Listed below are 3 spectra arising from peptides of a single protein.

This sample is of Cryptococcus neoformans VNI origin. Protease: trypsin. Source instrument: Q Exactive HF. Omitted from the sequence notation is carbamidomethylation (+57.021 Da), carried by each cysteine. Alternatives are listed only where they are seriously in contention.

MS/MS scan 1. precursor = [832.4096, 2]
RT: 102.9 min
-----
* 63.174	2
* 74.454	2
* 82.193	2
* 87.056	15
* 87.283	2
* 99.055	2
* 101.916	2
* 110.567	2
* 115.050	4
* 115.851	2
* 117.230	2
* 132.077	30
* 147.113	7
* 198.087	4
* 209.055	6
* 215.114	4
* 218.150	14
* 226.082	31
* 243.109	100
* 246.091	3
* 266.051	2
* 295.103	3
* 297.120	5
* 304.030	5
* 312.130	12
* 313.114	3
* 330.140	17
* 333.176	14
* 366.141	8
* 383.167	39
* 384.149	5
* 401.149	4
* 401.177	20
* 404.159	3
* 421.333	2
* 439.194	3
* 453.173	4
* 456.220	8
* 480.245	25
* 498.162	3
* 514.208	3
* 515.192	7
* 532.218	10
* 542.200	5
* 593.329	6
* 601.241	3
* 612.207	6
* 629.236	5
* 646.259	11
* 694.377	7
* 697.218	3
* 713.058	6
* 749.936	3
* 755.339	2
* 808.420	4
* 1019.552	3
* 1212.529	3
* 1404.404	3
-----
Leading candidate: NQSAMNPLNTIFDAK
Conf.: 0.99
Peaks accounted for:
-----
* 63.174	2 = unassigned
* 74.454	2 = unassigned
* 82.193	2 = unassigned
* 87.056	15 = a1+
* 87.283	2 = unassigned
* 99.055	2 = unassigned
* 101.916	2 = unassigned
* 110.567	2 = unassigned
* 115.050	4 = unassigned
* 115.851	2 = unassigned
* 117.230	2 = unassigned
* 132.077	30 = unassigned
* 147.113	7 = y1+
* 198.087	4 = unassigned
* 209.055	6 = unassigned
* 215.114	4 = a2+
* 218.150	14 = y2+
* 226.082	31 = b2-NH3+
* 243.109	100 = b2+
* 246.091	3 = int(MN)
* 266.051	2 = unassigned
* 295.103	3 = unassigned
* 297.120	5 = unassigned
* 304.030	5 = unassigned
* 312.130	12 = b3-H2O+
* 313.114	3 = b3-NH3+
* 330.140	17 = b3+
* 333.176	14 = y3+
* 366.141	8 = unassigned
* 383.167	39 = b4-H2O+
* 384.149	5 = b4-NH3+
* 401.149	4 = unassigned
* 401.177	20 = b4+
* 404.159	3 = int(SAMN)
* 421.333	2 = unassigned
* 439.194	3 = unassigned
* 453.173	4 = unassigned
* 456.220	8 = unassigned
* 480.245	25 = y4+
* 498.162	3 = unassigned
* 514.208	3 = b5-H2O+
* 515.192	7 = b5-NH3+
* 532.218	10 = b5+
* 542.200	5 = unassigned
* 593.329	6 = y5+
* 601.241	3 = unassigned
* 612.207	6 = unassigned
* 629.236	5 = b6-NH3+
* 646.259	11 = b6+
* 694.377	7 = y6+
* 697.218	3 = unassigned
* 713.058	6 = unassigned
* 749.936	3 = unassigned
* 755.339	2 = unassigned
* 808.420	4 = y7+
* 1019.552	3 = unassigned
* 1212.529	3 = unassigned
* 1404.404	3 = unassigned
-----

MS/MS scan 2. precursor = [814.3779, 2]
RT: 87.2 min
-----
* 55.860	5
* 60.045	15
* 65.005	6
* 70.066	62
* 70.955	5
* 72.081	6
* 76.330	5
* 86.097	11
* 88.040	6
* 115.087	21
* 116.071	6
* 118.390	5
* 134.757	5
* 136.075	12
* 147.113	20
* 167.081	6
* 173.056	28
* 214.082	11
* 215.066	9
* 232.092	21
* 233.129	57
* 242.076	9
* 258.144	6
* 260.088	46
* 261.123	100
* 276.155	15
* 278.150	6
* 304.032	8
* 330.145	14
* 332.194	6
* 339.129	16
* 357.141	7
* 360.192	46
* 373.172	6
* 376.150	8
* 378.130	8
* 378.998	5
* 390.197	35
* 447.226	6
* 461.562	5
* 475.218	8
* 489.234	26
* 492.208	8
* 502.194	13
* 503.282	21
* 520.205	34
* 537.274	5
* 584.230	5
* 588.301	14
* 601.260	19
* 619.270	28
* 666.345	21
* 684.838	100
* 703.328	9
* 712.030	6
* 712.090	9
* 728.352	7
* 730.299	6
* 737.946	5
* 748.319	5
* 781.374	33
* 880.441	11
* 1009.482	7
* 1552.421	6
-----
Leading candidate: DGSPYVEVDYLNEK
Conf.: 0.99
Peaks accounted for:
-----
* 55.860	5 = unassigned
* 60.045	15 = Imm-S
* 65.005	6 = unassigned
* 70.066	62 = Imm-P
* 70.955	5 = unassigned
* 72.081	6 = Imm-V
* 76.330	5 = unassigned
* 86.097	11 = Imm-L/I
* 88.040	6 = a1+
* 115.087	21 = unassigned
* 116.071	6 = unassigned
* 118.390	5 = unassigned
* 134.757	5 = unassigned
* 136.075	12 = Imm-Y
* 147.113	20 = y1+
* 167.081	6 = unassigned
* 173.056	28 = b2+
* 214.082	11 = unassigned
* 215.066	9 = unassigned
* 232.092	21 = a3+
* 233.129	57 = int(PY-CO)
* 242.076	9 = b3-H2O+
* 258.144	6 = y2-H2O+
* 260.088	46 = b3+
* 261.123	100 = int(PY)
* 276.155	15 = y2+
* 278.150	6 = unassigned
* 304.032	8 = unassigned
* 330.145	14 = unassigned
* 332.194	6 = unassigned
* 339.129	16 = b4-H2O+
* 357.141	7 = b4+
* 360.192	46 = int(PYV)
* 373.172	6 = y3-NH3+
* 376.150	8 = unassigned
* 378.130	8 = unassigned
* 378.998	5 = unassigned
* 390.197	35 = y3+
* 447.226	6 = int(SPYV)
* 461.562	5 = unassigned
* 475.218	8 = unassigned
* 489.234	26 = int(PYVE)
* 492.208	8 = a5+
* 502.194	13 = b5-H2O+
* 503.282	21 = y4+
* 520.205	34 = b5+
* 537.274	5 = unassigned
* 584.230	5 = unassigned
* 588.301	14 = int(PYVEV)
* 601.260	19 = b6-H2O+
* 619.270	28 = b6+
* 666.345	21 = y5+
* 684.838	100 = y11++
* 703.328	9 = int(PYVEVD)
* 712.030	6 = unassigned
* 712.090	9 = unassigned
* 728.352	7 = y12++
* 730.299	6 = b7-H2O+
* 737.946	5 = unassigned
* 748.319	5 = b7+
* 781.374	33 = y6+
* 880.441	11 = y7+
* 1009.482	7 = y8+
* 1552.421	6 = unassigned
-----

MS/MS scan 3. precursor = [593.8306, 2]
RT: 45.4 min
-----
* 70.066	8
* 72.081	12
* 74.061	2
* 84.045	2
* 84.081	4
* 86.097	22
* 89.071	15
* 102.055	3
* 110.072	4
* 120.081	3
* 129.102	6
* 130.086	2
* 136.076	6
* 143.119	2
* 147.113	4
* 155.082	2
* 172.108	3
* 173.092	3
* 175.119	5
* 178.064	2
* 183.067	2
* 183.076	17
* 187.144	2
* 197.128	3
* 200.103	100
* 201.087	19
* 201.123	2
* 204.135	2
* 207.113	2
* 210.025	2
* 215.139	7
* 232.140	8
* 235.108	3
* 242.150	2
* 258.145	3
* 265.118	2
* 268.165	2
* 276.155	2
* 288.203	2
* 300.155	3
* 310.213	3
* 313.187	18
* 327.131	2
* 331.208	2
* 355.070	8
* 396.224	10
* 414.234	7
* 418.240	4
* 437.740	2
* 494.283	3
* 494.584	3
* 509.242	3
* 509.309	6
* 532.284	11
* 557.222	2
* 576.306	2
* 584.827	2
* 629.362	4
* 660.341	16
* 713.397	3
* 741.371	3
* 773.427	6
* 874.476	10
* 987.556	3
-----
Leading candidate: AQITIQNSVGR
Conf.: 0.99
Peaks accounted for:
-----
* 70.066	8 = unassigned
* 72.081	12 = Imm-V
* 74.061	2 = Imm-T
* 84.045	2 = Imm-Q-NH3
* 84.081	4 = unassigned
* 86.097	22 = Imm-L/I
* 89.071	15 = unassigned
* 102.055	3 = unassigned
* 110.072	4 = unassigned
* 120.081	3 = unassigned
* 129.102	6 = unassigned
* 130.086	2 = unassigned
* 136.076	6 = unassigned
* 143.119	2 = unassigned
* 147.113	4 = unassigned
* 155.082	2 = unassigned
* 172.108	3 = a2+
* 173.092	3 = unassigned
* 175.119	5 = y1+
* 178.064	2 = unassigned
* 183.067	2 = unassigned
* 183.076	17 = b2-NH3+
* 187.144	2 = int(IT-CO)
* 197.128	3 = int(IT-H2O)
* 200.103	100 = b2+
* 201.087	19 = unassigned
* 201.123	2 = unassigned
* 204.135	2 = unassigned
* 207.113	2 = unassigned
* 210.025	2 = unassigned
* 215.139	7 = int(IT)
* 232.140	8 = y2+
* 235.108	3 = unassigned
* 242.150	2 = int(QI)
* 258.145	3 = unassigned
* 265.118	2 = unassigned
* 268.165	2 = unassigned
* 276.155	2 = unassigned
* 288.203	2 = unassigned
* 300.155	3 = unassigned
* 310.213	3 = unassigned
* 313.187	18 = b3+
* 327.131	2 = unassigned
* 331.208	2 = y3+
* 355.070	8 = unassigned
* 396.224	10 = b4-H2O+
* 414.234	7 = b4+
* 418.240	4 = y4+
* 437.740	2 = y8++
* 494.283	3 = y9++
* 494.584	3 = unassigned
* 509.242	3 = unassigned
* 509.309	6 = b5-H2O+
* 532.284	11 = y5+
* 557.222	2 = unassigned
* 576.306	2 = unassigned
* 584.827	2 = prec-H2O++
* 629.362	4 = unassigned
* 660.341	16 = y6+
* 713.397	3 = unassigned
* 741.371	3 = unassigned
* 773.427	6 = y7+
* 874.476	10 = y8+
* 987.556	3 = y9+
-----

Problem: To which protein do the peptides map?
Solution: non-chaperonin molecular chaperone ATPase (CNAG_00334, J9VEL7).

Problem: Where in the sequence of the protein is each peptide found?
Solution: NQSAMNPLNTIFDAK (61-75), DGSPYVEVDYLNEK (102-115), AQITIQNSVGR (503-513).

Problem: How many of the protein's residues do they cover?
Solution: Coverage 7% (40/614 residues).